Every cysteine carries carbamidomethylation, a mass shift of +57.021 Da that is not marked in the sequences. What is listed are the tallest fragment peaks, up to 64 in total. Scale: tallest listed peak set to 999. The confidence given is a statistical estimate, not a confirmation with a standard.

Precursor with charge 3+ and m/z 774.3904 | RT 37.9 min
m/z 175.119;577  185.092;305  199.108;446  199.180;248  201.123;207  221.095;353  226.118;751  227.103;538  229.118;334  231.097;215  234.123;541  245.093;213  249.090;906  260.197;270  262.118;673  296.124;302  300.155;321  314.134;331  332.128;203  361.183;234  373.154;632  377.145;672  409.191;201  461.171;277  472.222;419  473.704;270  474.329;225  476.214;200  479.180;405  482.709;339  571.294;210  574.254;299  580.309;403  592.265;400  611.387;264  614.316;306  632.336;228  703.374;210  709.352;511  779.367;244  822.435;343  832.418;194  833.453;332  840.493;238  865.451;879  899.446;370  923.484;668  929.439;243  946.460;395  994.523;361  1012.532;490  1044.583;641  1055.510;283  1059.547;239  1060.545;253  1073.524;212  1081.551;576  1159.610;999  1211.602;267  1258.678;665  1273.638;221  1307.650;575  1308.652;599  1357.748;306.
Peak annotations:
b2-CH4SO 185.092
a2 221.095
b2 249.090
y2 260.197
b3-H2O 332.128
int. PQM[Oxidation] 373.154
b4-H2O 461.171
int. PQM[Oxidation]V 472.222
y4 474.329
b4 479.180
int. PQM[Oxidation]VV 571.294
b5-H2O 574.254
y10 2+ 580.309
b5 592.265
y5 611.387
y15-CH4SO 2+ 833.453
y7 840.493
y15 2+ 865.451
y9 1044.583
y10 1159.610
y11 1258.678
y12 1357.748
Proposed peptide: M[Oxidation]TTELPQM[Oxidation]VVDGFTQHTLLK
Assignment confidence: 0.99
Runners-up: none close
Modified residues: oxidation on M1 and oxidation on M8
Mass error: +2.2 ppm
Share of listed intensity explained: 38%
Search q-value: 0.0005
Protein: 3-oxoacyl-[acyl-carrier-protein] reductase (3-ketoacyl-acyl carrier protein reductase) (COPRO5265_0255, B5Y776)

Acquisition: The sample was digested using trypsin. Fragmentation was carried out by HCD, with Q Exactive as the instrument.